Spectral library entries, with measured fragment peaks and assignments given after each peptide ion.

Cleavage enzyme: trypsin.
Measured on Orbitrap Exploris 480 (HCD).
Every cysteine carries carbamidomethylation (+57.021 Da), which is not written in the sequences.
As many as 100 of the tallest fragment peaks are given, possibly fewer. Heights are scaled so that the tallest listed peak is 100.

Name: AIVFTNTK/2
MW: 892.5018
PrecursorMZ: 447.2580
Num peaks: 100
120.081 11 imm(F)
124.112 1
129.102 11 y1-H2O
130.086 4 y1-NH3
136.076 10
141.066 1
143.118 1
145.098 1
147.113 13 y1
155.082 1
157.134 100 a2
158.093 3
159.092 1
169.134 20
173.093 2
173.130 1
175.119 6
183.077 2
183.113 3
183.150 2
185.129 34 b2
185.164 4 IV-CO internal
188.103 2 TN-CO internal
197.128 2
198.088 1 TN-H2O internal
200.103 4
201.123 1
213.160 1 IV internal
215.113 3
215.139 2
216.097 6 TN internal
216.139 1
217.137 10
219.150 9 VF-CO internal
228.970 3
230.150 2 y2-H2O
231.112 10 FT-H2O internal
232.141 2
234.145 2
239.175 1
243.133 2
245.132 2
247.144 7 VF internal
248.162 10 y2
249.123 2 FT internal
258.144 3
259.091 2
261.089 4
264.133 1
273.179 2
274.157 1
276.154 4
283.142 1
284.197 3 b3
299.135 2 TNT-H2O internal
302.150 3
303.177 8
306.163 1
317.146 2 TNT internal
327.166 1
330.182 2 VFT-H2O internal
344.191 3 y3-H2O
345.179 4 y3-NH3
346.191 1 y6-H2O^2+
348.194 2 VFT internal
362.203 12 y3
363.165 6 FTN internal
372.178 1
387.189 4
405.197 3
414.202 4
428.215 1
430.207 6
432.220 20
444.221 1
445.243 3 y4-H2O
460.286 1
463.251 26 y4
472.255 1
518.277 3
527.263 1
545.299 5
563.283 2
565.275 3
575.284 2
592.310 5 y5-H2O
593.273 14
607.355 1
610.319 36 y5
629.314 2
630.310 3
647.327 5
648.327 9
691.383 5 y6-H2O
692.375 4
709.388 45 y6
709.547 2
778.370 2
779.370 9
781.380 1
Confidence: confident, 99%

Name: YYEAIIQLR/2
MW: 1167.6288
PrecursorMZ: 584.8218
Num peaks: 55
120.081 3
129.102 1
136.062 2
136.076 100 imm(Y)
157.134 1 AI-CO internal
158.093 2 y1-NH3
175.119 9 y1
185.129 2 AI internal
185.165 7
187.108 2
193.098 2
201.087 3 EA internal
213.160 2
221.092 3
228.980 5
242.150 2 IQ internal
265.118 4 YE-CO internal
268.164 1
270.179 1
271.178 2 y2-NH3
288.203 2 y2
293.113 5 YE internal
298.216 1
299.139 56 a2
314.171 2 EAI internal
327.135 12 b2
329.190 1
350.136 2
355.235 1 IIQ internal
364.151 5 YEA internal
371.228 1
381.225 1
382.208 1
399.232 3 y3-NH3
416.262 7 y3
426.277 1
442.279 2
456.175 5 b3
456.294 3
512.317 1 y4-NH3
527.214 2 b4
529.346 20 y4
555.361 2
571.321 2
588.371 1
642.430 14 y5
668.437 2
670.390 2
713.466 30 y6
769.477 5
824.498 4 y7-H2O
842.510 57 y7
955.561 8
983.531 1
1005.573 12 y8
Confidence: confident, 99%

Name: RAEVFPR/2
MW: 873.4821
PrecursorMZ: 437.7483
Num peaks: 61
120.081 27 imm(F)
129.102 7
140.082 10
141.103 4
154.464 3
157.108 10 y1-H2O
158.093 9 y1-NH3
169.098 4
169.949 17
171.945 6
175.119 37 y1
183.124 9
187.959 6
189.956 19
200.151 3 a2
211.118 5 b2-NH3
212.139 5
228.145 4 b2
228.990 8
230.151 3
235.185 2
249.959 3
255.145 47 y2-NH3
263.935 5
265.932 23
272.171 10 y2
283.943 26
298.140 6
298.687 2
299.190 5
329.194 5 a3
340.163 6 b3-NH3
343.945 8
352.476 2
357.189 20 b3
359.918 8
397.205 3
399.217 2
402.213 7 y3-NH3
407.729 3
408.223 9
419.240 4 y3
428.259 4 a4
428.743 6 precursor-H2O^2+
429.159 4
429.235 100 precursor-NH3^2+
456.257 23 b4
459.316 3
460.312 3
474.695 2
518.311 17 y4
575.328 22 a5
586.299 9 b5-NH3
597.374 3
603.323 49 b5
647.349 16 y5
700.374 8 b6
717.409 3
718.387 40 y6
728.368 5
815.443 20
Confidence: confident, 99%